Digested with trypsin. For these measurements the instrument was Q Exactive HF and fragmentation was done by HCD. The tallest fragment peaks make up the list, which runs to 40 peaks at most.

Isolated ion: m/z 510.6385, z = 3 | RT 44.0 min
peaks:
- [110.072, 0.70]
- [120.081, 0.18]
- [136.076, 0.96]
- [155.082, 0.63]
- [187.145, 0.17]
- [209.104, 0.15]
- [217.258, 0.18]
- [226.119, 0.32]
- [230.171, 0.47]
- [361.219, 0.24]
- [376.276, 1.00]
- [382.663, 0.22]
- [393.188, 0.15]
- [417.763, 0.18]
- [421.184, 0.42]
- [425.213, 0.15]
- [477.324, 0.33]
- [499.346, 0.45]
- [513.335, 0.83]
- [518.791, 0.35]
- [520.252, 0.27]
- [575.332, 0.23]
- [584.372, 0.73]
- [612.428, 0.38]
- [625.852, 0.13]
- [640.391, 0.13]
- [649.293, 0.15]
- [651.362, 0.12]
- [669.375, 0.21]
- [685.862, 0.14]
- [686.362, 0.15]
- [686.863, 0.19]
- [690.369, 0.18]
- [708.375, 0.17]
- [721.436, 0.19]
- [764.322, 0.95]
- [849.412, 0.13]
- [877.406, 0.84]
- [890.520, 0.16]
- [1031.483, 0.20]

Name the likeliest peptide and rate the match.
1) (+229.16)-VVAIYDYTK(+229.16) (confidence 0.99)

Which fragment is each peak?
ion	m/z
y1	376.276
y2	477.324
y3	640.391
b3	499.346
b4	612.428
b6	890.520
imm Y	136.076
intact tag	230.171